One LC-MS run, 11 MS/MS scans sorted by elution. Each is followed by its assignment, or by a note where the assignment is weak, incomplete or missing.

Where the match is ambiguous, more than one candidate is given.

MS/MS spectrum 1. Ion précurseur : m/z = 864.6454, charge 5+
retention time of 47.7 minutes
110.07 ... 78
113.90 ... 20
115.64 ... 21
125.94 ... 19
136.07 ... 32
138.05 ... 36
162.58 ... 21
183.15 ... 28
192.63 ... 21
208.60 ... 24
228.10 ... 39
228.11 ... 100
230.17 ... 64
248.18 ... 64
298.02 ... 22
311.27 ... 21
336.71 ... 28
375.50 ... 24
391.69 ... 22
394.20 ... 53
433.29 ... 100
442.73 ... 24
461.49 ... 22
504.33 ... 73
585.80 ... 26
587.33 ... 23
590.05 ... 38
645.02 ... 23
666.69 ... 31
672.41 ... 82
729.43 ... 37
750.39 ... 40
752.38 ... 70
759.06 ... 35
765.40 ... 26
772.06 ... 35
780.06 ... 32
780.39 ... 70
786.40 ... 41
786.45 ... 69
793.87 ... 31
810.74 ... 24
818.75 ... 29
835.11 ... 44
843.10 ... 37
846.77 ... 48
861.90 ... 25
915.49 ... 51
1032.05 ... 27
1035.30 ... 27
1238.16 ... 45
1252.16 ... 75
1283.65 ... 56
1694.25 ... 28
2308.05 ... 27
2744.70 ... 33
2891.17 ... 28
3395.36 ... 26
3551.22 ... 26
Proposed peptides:
1) [TMT6plex]-K[TMT6plex]AGPAWM[Oxidation]VTRTEGHEETPLPPAQSQTQEGGPAAGK[TMT6plex] isolated at M+1 (toss-up)
Assignments:
m/z 110.07: H immonium
m/z 230.17: intact tag
m/z 336.71: y5 2+
m/z 394.20: internal PPAQ
m/z 433.29: y2
m/z 504.33: y3
m/z 672.41: y5
m/z 729.43: y6
m/z 752.38: b16 3+
m/z 786.45: y7
m/z 915.49: y8
m/z 1283.65: b19 2+

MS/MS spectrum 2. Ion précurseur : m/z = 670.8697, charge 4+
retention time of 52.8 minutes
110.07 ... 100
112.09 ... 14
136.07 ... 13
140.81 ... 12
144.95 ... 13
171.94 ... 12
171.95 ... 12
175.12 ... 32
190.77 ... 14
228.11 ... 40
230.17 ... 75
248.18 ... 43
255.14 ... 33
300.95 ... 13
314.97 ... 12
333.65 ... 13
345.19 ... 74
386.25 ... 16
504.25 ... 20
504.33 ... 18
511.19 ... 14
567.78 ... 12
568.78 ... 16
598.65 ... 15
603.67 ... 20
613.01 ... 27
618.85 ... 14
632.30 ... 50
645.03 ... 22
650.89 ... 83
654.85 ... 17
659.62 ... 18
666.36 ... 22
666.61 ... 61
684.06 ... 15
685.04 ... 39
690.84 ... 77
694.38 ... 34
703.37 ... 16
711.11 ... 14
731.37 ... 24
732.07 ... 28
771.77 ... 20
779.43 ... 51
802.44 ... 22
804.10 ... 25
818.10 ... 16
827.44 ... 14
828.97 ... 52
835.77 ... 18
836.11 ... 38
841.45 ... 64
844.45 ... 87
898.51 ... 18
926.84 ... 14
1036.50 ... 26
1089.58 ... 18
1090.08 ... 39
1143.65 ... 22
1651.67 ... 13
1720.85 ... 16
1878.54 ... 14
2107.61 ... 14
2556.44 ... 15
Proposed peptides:
1) [TMT6plex]-N[Deamidated]GTEVHRAGLDVK[TMT6plex]PFITNPR (very likely)
Elemental formula: C113[13C]8H196N32[15N]2O34; Monoisotopic mass: 2679.4862 Da; Explained intensity: 54%; Cleavages seen: 9 of 19
Assignments:
m/z 110.07: H immonium
m/z 112.09: R-NH3 immonium
m/z 175.12: y1
m/z 230.17: intact tag
m/z 255.14: y2-NH3
m/z 345.19: b1
m/z 504.25: b7-NH3 2+
m/z 567.78: b9-H2O 2+
m/z 613.01: b13 3+
m/z 632.30: b4
m/z 650.89: y9 2+
m/z 666.36: precursor-H2O 4+
m/z 666.61: precursor-NH3 4+
m/z 690.84: b11 2+
m/z 694.38: b15 3+
m/z 703.37: a5
m/z 731.37: b5
m/z 732.07: b16 3+
m/z 779.43: y19 3+
m/z 828.97: y13 2+
m/z 844.45: y7
m/z 898.51: y14-NH3 2+

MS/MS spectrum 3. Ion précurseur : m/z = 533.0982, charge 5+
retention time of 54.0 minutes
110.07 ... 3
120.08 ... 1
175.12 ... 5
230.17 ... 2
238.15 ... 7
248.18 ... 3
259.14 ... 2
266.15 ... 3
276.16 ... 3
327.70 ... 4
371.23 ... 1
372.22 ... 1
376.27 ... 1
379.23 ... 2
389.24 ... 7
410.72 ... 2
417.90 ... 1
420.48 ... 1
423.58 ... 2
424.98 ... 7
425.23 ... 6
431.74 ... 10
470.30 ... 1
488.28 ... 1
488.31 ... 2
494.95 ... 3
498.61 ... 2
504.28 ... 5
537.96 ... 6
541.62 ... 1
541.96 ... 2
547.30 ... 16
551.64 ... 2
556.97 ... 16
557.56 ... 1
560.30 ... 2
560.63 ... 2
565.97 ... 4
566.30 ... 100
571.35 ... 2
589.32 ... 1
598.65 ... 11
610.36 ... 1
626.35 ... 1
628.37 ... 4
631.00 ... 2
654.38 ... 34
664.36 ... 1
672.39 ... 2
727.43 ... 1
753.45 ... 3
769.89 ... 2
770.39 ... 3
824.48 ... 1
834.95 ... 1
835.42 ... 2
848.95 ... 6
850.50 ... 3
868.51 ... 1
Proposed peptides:
1) [TMT6plex]-K[TMT6plex]C[Carbamidomethyl]DLHRLEEGPPVTT[Dehydrated]VLTR (likely)
2) [TMT6plex]-K[TMT6plex]C[Carbamidomethyl]DLHRLEEGPPVT[Dehydrated]TVLTR (long shot)
Positional isomers that this scan does not fully resolve.
Assignments under the best match:
m/z 110.07: H immonium
m/z 175.12: y1
m/z 230.17: intact tag
m/z 259.14: y2-NH3
m/z 276.16: y2
m/z 327.70: y6-H2O 2+
m/z 371.23: y3-H2O
m/z 372.22: y3-NH3
m/z 389.24: y3
m/z 423.58: b6 3+
m/z 431.74: b3 2+
m/z 470.30: y4-H2O
m/z 488.28: b4 2+
m/z 488.31: y4
m/z 504.28: b8 3+
m/z 547.30: b9 3+
m/z 566.30: b10 3+
m/z 571.35: y5
m/z 598.65: b11 3+
m/z 626.35: b6-NH3 2+
m/z 631.00: b12 3+
m/z 654.38: y6-H2O
m/z 672.39: y6
m/z 753.45: y7-H2O
m/z 834.95: y15-H2O 2+
m/z 848.95: b10 2+
m/z 850.50: y8-H2O
m/z 868.51: y8

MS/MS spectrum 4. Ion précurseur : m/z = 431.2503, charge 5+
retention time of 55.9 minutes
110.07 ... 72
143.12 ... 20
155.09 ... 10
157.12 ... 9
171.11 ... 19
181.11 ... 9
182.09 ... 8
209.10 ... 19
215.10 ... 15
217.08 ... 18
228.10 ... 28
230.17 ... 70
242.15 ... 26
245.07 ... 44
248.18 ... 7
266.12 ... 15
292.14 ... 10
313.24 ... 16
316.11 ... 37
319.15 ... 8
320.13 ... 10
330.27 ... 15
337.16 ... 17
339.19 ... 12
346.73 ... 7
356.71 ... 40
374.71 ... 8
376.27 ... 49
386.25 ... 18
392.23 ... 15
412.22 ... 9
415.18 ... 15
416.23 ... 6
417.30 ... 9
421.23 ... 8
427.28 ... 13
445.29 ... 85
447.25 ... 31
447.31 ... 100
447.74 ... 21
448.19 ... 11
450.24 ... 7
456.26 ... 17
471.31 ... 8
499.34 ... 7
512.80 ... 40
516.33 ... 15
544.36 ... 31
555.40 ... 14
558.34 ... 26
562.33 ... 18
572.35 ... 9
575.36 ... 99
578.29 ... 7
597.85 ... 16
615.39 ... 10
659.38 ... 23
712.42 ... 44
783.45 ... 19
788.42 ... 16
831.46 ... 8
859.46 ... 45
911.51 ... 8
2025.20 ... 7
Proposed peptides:
1) SK[TMT6plex]VDEAVAVLQAHQAK[TMT6plex] (near certain)
Elemental formula: C89[13C]8H164N24[15N]2O28; Monoisotopic mass: 2151.2417 Da; Explained intensity: 80%; Cleavages seen: 14 of 15
Assignments:
m/z 110.07: H immonium
m/z 143.12: internal AV-CO
m/z 171.11: internal AV
m/z 181.11: internal AH-CO
m/z 209.10: internal AH
m/z 215.10: internal VD
m/z 217.08: internal DE-CO
m/z 230.17: intact tag
m/z 242.15: internal LQ
m/z 245.07: internal DE
m/z 266.12: internal HQ
m/z 316.11: internal DEA
m/z 337.16: internal QAH
m/z 356.71: y4 2+
m/z 376.27: y1
m/z 392.23: y5 2+
m/z 415.18: internal VDEA
m/z 417.30: a2
m/z 421.23: b6-H2O 2+
m/z 427.28: b2-H2O
m/z 445.29: b2
m/z 447.31: y2
m/z 447.74: y6-NH3 2+
m/z 450.24: internal LQAH
m/z 456.26: y6 2+
m/z 512.80: y7 2+
m/z 544.36: b3
m/z 558.34: y3-NH3
m/z 562.33: y8 2+
m/z 572.35: internal K[TMT6plex]VD
m/z 575.36: y3
m/z 597.85: y9 2+
m/z 659.38: b4
m/z 712.42: y4
m/z 783.45: y5
m/z 788.42: b5
m/z 831.46: a6
m/z 859.46: b6
m/z 911.51: y6

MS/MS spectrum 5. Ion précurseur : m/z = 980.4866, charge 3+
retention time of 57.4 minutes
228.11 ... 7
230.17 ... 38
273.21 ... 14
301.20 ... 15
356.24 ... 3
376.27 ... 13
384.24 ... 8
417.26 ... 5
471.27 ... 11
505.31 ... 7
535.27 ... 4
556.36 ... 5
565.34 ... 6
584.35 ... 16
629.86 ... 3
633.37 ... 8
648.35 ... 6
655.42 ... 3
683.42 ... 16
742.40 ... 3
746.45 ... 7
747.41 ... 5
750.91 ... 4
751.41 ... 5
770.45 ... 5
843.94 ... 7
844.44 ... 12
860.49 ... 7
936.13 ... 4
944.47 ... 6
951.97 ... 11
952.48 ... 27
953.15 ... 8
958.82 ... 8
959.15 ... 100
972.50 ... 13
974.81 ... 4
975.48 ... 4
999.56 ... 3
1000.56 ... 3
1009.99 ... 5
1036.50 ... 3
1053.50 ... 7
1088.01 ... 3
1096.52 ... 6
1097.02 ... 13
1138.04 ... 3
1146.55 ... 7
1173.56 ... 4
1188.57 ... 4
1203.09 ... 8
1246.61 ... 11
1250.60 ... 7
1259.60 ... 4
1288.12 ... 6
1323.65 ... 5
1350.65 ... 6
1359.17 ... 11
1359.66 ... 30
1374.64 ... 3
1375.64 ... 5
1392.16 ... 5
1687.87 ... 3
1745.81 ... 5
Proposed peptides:
1) [TMT6plex]-AM[Oxidation]SLVSSDSEGEQN[Deamidated]ELRNLQEK[TMT6plex] (toss-up)
2) [TMT6plex]-AM[Oxidation]SLVSSDSEGEQNELRNLQEK[TMT6plex] isolated at M+1 (long shot)
3) [TMT6plex]-AM[Oxidation]SLVSSDSEGEQ[Deamidated]NELRNLQEK[TMT6plex] (long shot)
Assignments under the best match:
m/z 230.17: intact tag
m/z 273.21: a1
m/z 301.20: b1
m/z 376.27: y1
m/z 384.24: b2-CH4SO
m/z 471.27: b3-CH4SO
m/z 505.31: y2
m/z 535.27: b3
m/z 565.34: y7 2+
m/z 584.35: b4-CH4SO
m/z 629.86: y8 2+
m/z 633.37: y3
m/z 648.35: b4
m/z 683.42: b5-CH4SO
m/z 742.40: y10-H2O 2+
m/z 746.45: y4
m/z 747.41: b5
m/z 751.41: y10 2+
m/z 770.45: b6-CH4SO
m/z 844.44: y12 2+
m/z 860.49: y5
m/z 952.48: y14 2+
m/z 959.15: precursor-CH4SO 3+
m/z 974.81: precursor-NH3 3+
m/z 999.56: y6-NH3
m/z 1000.56: y6-NH3 iso1
m/z 1009.99: y15 2+
m/z 1036.50: b8
m/z 1053.50: y16 2+
m/z 1088.01: y17-H2O 2+
m/z 1097.02: y17 2+
m/z 1138.04: y18-NH3 2+
m/z 1146.55: y18 2+
m/z 1188.57: b10-CH4SO
m/z 1203.09: y19 2+
m/z 1246.61: y20 2+
m/z 1374.64: b12-CH4SO
m/z 1375.64: b12-CH4SO iso1
m/z 1687.87: y12

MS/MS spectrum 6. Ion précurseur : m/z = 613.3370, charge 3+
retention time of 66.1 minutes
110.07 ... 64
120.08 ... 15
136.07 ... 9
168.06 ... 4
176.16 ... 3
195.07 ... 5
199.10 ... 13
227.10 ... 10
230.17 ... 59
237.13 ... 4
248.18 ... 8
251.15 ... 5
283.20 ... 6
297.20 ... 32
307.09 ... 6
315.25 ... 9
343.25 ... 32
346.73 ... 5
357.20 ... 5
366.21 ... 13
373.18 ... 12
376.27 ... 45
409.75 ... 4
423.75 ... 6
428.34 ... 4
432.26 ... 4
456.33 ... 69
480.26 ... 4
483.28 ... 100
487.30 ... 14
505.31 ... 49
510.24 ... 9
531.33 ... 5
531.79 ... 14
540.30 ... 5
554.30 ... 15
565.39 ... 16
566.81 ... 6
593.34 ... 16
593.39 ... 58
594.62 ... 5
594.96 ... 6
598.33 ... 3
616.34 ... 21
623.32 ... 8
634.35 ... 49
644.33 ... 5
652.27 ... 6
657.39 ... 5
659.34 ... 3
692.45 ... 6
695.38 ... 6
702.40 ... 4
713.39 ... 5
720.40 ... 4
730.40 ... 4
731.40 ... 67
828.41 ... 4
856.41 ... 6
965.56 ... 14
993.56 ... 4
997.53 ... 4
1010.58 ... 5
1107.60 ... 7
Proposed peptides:
1) [TMT6plex]-ILHVNGFN[Ammonia-loss]PEEK[TMT6plex] (toss-up)
2) [TMT6plex]-ILHVN[Ammonia-loss]GFNPEEK[TMT6plex] (long shot)
Positional isomers that this scan does not fully resolve.
Assignments under the best match:
m/z 110.07: H immonium
m/z 120.08: F immonium
m/z 195.07: internal N[Ammonia-loss]P
m/z 199.10: internal PE-CO
m/z 227.10: internal PE
m/z 230.17: intact tag
m/z 237.13: internal HV
m/z 251.15: internal LH
m/z 297.20: b3 2+
m/z 315.25: a1
m/z 343.25: b1
m/z 346.73: b4 2+
m/z 357.20: y4-H2O 2+
m/z 366.21: y4 2+
m/z 376.27: y1
m/z 423.75: b6-NH3 2+
m/z 428.34: a2
m/z 432.26: b6 2+
m/z 456.33: b2
m/z 487.30: y2-H2O
m/z 505.31: y2
m/z 554.30: b8 2+
m/z 565.39: a3
m/z 593.39: b3
m/z 616.34: y3-H2O
m/z 634.35: y3
m/z 692.45: b4
m/z 713.39: y4-H2O
m/z 731.40: y4
m/z 828.41: y5
m/z 993.56: b7-NH3
m/z 1010.58: b7
m/z 1107.60: b8

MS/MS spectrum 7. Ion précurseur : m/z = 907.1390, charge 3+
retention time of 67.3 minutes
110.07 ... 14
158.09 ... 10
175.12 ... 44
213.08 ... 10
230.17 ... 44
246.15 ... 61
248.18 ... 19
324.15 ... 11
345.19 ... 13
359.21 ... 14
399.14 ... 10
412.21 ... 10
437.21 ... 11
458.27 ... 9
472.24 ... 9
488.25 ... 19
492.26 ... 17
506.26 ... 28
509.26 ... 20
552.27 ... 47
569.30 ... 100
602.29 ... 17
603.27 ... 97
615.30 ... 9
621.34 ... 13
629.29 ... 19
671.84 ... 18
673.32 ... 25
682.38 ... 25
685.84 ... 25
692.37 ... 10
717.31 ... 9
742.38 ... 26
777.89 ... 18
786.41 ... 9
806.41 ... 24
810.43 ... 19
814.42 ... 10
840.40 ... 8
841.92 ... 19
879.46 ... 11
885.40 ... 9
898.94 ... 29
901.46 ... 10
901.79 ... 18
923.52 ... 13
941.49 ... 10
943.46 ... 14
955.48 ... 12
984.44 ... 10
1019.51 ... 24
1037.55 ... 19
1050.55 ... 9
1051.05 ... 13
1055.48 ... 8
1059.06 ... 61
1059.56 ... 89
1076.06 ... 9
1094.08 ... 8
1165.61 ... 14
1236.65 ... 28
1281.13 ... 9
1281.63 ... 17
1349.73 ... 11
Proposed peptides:
1) [TMT6plex]-EEN[Deamidated]NRQQQLLAQNLQLPPEAR (near certain)
Elemental formula: C112[13C]4H192N35[15N]O39; Monoisotopic mass: 2718.4252 Da; Explained intensity: 72%; Cleavages seen: 17 of 20
Assignments:
m/z 158.09: y1-NH3
m/z 175.12: y1
m/z 230.17: intact tag
m/z 246.15: y2
m/z 324.15: internal PPE
m/z 359.21: b1
m/z 437.21: b5 2+
m/z 472.24: y4
m/z 488.25: b2
m/z 552.27: y5-NH3
m/z 569.30: y5
m/z 603.27: b3
m/z 629.29: b8 2+
m/z 682.38: y6
m/z 685.84: b9 2+
m/z 717.31: b4
m/z 742.38: b10 2+
m/z 777.89: b11 2+
m/z 810.43: y7
m/z 841.92: b12 2+
m/z 898.94: b13 2+
m/z 901.46: precursor-NH3 3+
m/z 901.79: precursor-NH3 3+ iso1
m/z 923.52: y8
m/z 955.48: b14 2+
m/z 984.44: b6-NH3
m/z 1019.51: b15 2+
m/z 1037.55: y9
m/z 1050.55: y18-NH3 2+
m/z 1051.05: y18-NH3 2+ iso1
m/z 1059.06: y18 2+
m/z 1059.56: y18 2+ iso1
m/z 1076.06: b16 2+
m/z 1165.61: y10
m/z 1236.65: y11
m/z 1349.73: y12

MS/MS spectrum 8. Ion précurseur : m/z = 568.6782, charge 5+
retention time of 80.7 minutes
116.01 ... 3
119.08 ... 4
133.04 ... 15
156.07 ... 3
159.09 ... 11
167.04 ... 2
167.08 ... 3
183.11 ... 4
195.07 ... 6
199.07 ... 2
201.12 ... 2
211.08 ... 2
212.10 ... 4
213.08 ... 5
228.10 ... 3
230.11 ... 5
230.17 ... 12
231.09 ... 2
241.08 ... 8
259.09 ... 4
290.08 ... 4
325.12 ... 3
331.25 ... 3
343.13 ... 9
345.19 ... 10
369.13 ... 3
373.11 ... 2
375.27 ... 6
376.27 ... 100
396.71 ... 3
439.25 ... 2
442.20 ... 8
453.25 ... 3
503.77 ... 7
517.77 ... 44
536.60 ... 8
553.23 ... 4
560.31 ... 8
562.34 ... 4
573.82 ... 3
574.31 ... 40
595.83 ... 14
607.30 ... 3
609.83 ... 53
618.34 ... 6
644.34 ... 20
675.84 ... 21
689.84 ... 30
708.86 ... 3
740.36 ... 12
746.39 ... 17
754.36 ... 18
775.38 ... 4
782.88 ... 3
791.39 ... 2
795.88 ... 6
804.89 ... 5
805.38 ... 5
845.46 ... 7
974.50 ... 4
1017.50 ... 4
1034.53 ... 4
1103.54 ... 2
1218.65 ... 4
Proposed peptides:
1) [TMT6plex]-DYRQLELAC[Carbamidomethyl]ETQEEVDS[Dehydrated]WK[TMT6plex] (toss-up)
2) [TMT6plex]-DYRQLELAC[Carbamidomethyl]ETQEEVD[Dehydrated]SWK[TMT6plex] (long shot)
Positional isomers that this scan does not fully resolve.
Assignments under the best match:
m/z 133.04: C(cam) immonium
m/z 159.09: W immonium
m/z 212.10: internal TQ-H2O
m/z 213.08: internal ET-H2O
m/z 230.11: internal TQ
m/z 230.17: intact tag
m/z 231.09: internal ET
m/z 241.08: internal EE-H2O
m/z 259.09: internal EE
m/z 290.08: internal C[Carbamidomethyl]E
m/z 345.19: b1
m/z 376.27: y1
m/z 396.71: b4 2+
m/z 453.25: b5 2+
m/z 517.77: b6 2+
m/z 562.34: y2
m/z 574.31: b7 2+
m/z 607.30: y8-H2O 2+
m/z 609.83: b8 2+
m/z 689.84: b9 2+
m/z 746.39: y4
m/z 754.36: b10 2+
m/z 775.38: b4-NH3
m/z 795.88: b11-H2O 2+
m/z 804.89: b11 2+
m/z 805.38: b11 2+ iso1
m/z 845.46: y5
m/z 974.50: y6
m/z 1017.50: b6-NH3
m/z 1034.53: b6
m/z 1103.54: y7
m/z 1218.65: b8

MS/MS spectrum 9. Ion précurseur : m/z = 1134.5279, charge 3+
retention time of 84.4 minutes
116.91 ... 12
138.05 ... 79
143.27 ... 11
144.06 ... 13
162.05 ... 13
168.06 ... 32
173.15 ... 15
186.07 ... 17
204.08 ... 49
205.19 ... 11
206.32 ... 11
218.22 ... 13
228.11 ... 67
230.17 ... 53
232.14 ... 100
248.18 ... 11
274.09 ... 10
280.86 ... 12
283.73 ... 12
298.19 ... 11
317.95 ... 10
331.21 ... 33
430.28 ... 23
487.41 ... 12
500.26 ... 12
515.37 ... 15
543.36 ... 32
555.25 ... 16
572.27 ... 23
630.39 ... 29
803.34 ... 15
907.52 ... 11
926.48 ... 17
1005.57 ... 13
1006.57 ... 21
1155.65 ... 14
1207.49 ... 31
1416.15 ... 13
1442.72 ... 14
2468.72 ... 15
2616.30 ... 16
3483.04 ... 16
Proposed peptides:
1) [TMT6plex]-TVLSLFDEDEDK[TMT6plex]VEDESSTC[Carbamidomethyl]APQDGR isolated at M+1 (very likely)
Elemental formula: C136[13C]8H228N34[15N]2O56S; Monoisotopic mass: 3399.6030 Da; Explained intensity: 42%; Cleavages seen: 9 of 25
Assignments:
m/z 230.17: intact tag
m/z 232.14: y2
m/z 331.21: b1
m/z 430.28: b2
m/z 515.37: a3
m/z 543.36: b3
m/z 555.25: y5-NH3
m/z 572.27: y5
m/z 630.39: b4
m/z 803.34: y7
m/z 1005.57: b7
m/z 1006.57: b7 iso1
m/z 1207.49: y11

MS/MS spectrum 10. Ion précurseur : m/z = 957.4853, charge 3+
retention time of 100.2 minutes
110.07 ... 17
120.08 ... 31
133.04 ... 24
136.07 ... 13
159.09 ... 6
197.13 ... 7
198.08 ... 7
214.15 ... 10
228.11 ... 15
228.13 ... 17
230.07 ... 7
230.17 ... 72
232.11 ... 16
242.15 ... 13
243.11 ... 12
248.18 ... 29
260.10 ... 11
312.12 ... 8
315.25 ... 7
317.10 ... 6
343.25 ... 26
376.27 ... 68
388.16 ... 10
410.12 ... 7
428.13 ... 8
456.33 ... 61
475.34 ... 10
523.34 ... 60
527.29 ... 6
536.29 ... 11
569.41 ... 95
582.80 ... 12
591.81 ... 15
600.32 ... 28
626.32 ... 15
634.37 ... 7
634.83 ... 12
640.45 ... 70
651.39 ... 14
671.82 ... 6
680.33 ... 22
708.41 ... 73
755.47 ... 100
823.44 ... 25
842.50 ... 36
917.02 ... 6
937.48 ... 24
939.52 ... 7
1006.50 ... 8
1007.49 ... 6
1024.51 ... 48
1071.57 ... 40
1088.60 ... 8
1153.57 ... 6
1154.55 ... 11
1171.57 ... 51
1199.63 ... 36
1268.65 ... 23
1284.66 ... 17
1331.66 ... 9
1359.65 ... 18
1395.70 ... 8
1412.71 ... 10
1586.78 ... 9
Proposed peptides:
1) [TMT6plex]-ILIADSNN[Deamidated]QC[Carbamidomethyl]VQIFSNDGQFK[TMT6plex] (toss-up)
2) [TMT6plex]-ILIADSN[Deamidated]NQC[Carbamidomethyl]VQIFSNDGQFK[TMT6plex] (toss-up)
Positional isomers that this scan does not fully resolve.
Assignments under the best match:
m/z 120.08: F immonium
m/z 133.04: C(cam) immonium
m/z 214.15: internal QI-CO
m/z 228.13: internal VQ
m/z 230.07: internal NN[Deamidated]
m/z 230.17: intact tag
m/z 232.11: internal C[Carbamidomethyl]V-CO
m/z 242.15: internal QI
m/z 260.10: internal C[Carbamidomethyl]V
m/z 315.25: a1
m/z 317.10: internal DSN
m/z 343.25: b1
m/z 376.27: y1
m/z 388.16: internal QC[Carbamidomethyl]V
m/z 456.33: b2
m/z 523.34: y2
m/z 569.41: b3
m/z 634.37: y3-NH3
m/z 640.45: b4
m/z 651.39: y3
m/z 708.41: y4
m/z 755.47: b5
m/z 823.44: y5
m/z 842.50: b6
m/z 937.48: y6
m/z 939.52: b7-NH3
m/z 1006.50: y7-H2O
m/z 1007.49: y7-NH3
m/z 1024.51: y7
m/z 1071.57: b8
m/z 1153.57: y8-H2O
m/z 1154.55: y8-NH3
m/z 1171.57: y8
m/z 1199.63: b9
m/z 1284.66: y9
m/z 1331.66: a10
m/z 1359.65: b10
m/z 1395.70: y10-NH3
m/z 1412.71: y10
m/z 1586.78: b12

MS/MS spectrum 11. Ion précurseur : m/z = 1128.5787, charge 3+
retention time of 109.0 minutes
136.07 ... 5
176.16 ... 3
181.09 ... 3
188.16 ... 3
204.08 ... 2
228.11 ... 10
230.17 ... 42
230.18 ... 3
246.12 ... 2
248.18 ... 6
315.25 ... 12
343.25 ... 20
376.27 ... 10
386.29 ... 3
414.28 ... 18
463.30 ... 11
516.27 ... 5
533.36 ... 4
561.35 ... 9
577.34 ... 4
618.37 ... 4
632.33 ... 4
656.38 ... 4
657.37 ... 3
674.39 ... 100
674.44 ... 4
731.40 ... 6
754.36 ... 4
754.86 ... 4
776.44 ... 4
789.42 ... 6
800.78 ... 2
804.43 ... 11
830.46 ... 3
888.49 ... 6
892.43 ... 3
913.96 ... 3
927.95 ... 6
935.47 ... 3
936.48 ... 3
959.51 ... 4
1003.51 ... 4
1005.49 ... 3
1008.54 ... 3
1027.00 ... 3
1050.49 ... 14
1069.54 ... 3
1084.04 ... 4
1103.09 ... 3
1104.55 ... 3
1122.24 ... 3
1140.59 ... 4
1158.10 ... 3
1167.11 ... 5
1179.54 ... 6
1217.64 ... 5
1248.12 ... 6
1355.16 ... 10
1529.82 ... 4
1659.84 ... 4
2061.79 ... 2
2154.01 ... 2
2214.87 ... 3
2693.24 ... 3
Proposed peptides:
1) [TMT6plex]-IAFGGEMDEATRYLAPTILTDVDPNSK[TMT6plex] isolated at M+1 (near certain)
Elemental formula: C144[13C]8H242N34[15N]2O48S; Monoisotopic mass: 3381.7532 Da; Explained intensity: 78%; Cleavages seen: 21 of 26
Assignments:
m/z 136.07: Y immonium
m/z 230.17: intact tag
m/z 315.25: a1
m/z 343.25: b1
m/z 376.27: y1
m/z 386.29: a2
m/z 414.28: b2
m/z 463.30: y2
m/z 533.36: a3
m/z 561.35: b3
m/z 577.34: y3
m/z 618.37: b4
m/z 656.38: y4-H2O
m/z 657.37: y4-NH3
m/z 674.39: y4
m/z 754.36: b12 2+
m/z 754.86: b12 2+ iso1
m/z 776.44: a6
m/z 789.42: y5
m/z 804.43: b6
m/z 888.49: y6
m/z 892.43: b14 2+
m/z 927.95: b15 2+
m/z 935.47: b7
m/z 936.48: b7 iso1
m/z 1003.51: y7
m/z 1027.00: b17 2+
m/z 1050.49: b8
m/z 1104.55: y8
m/z 1122.24: precursor-H2O 3+
m/z 1158.10: y19-H2O 2+
m/z 1167.11: y19 2+
m/z 1179.54: b9
m/z 1217.64: y9
m/z 1248.12: b21 2+
m/z 1355.16: b23 2+

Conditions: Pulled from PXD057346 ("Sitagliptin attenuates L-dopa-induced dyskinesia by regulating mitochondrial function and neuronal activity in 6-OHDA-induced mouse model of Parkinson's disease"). Biological source: Mus musculus. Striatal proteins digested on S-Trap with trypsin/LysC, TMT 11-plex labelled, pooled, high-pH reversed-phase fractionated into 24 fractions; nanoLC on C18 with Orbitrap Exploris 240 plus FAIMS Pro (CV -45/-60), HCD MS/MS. Experimental condition: run type: fraction series; material: striatum; mixed conditions: vehicle + L-dopa and sitagliptin + L-dopa; fraction: fraction 07. Protease: trypsin. Measured on Orbitrap Exploris 240 (HCD).